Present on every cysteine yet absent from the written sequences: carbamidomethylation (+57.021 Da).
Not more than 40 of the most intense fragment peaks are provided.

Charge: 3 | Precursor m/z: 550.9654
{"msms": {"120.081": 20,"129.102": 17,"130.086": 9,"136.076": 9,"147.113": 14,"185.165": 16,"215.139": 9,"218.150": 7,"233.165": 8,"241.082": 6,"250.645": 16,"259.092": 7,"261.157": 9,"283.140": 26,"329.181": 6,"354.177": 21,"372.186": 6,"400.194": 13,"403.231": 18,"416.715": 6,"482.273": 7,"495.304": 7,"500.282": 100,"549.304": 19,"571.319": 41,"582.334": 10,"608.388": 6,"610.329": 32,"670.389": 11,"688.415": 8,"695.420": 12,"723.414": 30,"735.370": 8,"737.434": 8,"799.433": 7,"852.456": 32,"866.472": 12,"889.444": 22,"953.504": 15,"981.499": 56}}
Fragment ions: {"129.102": "y1-H2O", "130.086": "y1-NH3", "147.113": "y1", "218.150": "y2", "241.082": "int. EE-H2O", "250.645": "y5++", "259.092": "int. EE", "283.140": "int. PGQ", "329.181": "y3-NH3", "354.177": "int. APGQ", "400.194": "b3", "403.231": "y4", "495.304": "int. QRPL", "500.282": "y5", "571.319": "y6", "582.334": "a5", "610.329": "b5", "670.389": "y7", "695.420": "a6", "723.414": "b6", "799.433": "y8", "852.456": "b7", "953.504": "a8", "981.499": "b8"}
Likeliest peptide: DQRPLLEEVAPGQAK - 99%
Chemical formula: C71H119N21O24; Calculated monoisotopic mass: 1649.8737 Da; Error: +0.4 ppm; Intensity explained: 75%; Bond coverage: 10 of 14; Organism: Ovis aries

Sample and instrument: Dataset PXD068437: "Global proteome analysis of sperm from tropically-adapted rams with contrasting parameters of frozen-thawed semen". Sample species: Ovis aries. The enzyme used for digestion was trypsin. Data were collected on Q Exactive Plus.